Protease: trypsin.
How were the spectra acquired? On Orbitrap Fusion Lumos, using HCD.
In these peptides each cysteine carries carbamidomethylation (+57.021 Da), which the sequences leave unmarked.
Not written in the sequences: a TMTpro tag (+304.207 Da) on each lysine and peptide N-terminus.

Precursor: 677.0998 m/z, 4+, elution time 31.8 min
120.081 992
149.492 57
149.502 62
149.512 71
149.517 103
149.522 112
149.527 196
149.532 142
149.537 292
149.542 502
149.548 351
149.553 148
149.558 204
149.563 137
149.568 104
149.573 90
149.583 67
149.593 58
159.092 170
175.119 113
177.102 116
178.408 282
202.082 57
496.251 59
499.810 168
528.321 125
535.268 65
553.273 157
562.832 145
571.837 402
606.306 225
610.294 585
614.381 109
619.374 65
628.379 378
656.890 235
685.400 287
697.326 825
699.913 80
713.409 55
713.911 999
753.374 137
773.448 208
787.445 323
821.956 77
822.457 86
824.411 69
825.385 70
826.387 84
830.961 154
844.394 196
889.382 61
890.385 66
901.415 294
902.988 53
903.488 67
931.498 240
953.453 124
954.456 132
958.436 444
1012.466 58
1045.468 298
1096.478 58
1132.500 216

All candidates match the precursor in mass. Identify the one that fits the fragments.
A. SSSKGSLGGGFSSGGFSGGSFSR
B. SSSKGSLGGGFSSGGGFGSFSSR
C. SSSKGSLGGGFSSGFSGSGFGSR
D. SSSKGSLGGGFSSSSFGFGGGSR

A, which is SSSKGSLGGGFSSGGFSGGSFSR. The counts of b and y ions that match are 21 for A, 18 for B, 16 for C and 13 for D.

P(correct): 0.99
Fragment assignments:
b10++: 713.911
imm. F: 120.081
y7: 697.326
y6: 610.294
y10: 958.436
b6++: 571.837
b7++: 628.379
b11++: 787.445
y11: 1045.468
y9: 901.415
b9++: 685.400
b15++: 931.498
b8++: 656.890
y12: 1132.500
y8: 844.394
b4++: 499.810
y5: 553.273
b12++: 830.961
b6-H2O++: 562.832
b5++: 528.321
y1: 175.119
b12-H2O++ isotope: 822.457
y8-H2O: 826.387
b12-H2O++: 821.956
b14++ isotope: 903.488
b7-H2O++: 619.374
y4: 496.251
internal SGG: 202.082
b14++: 902.988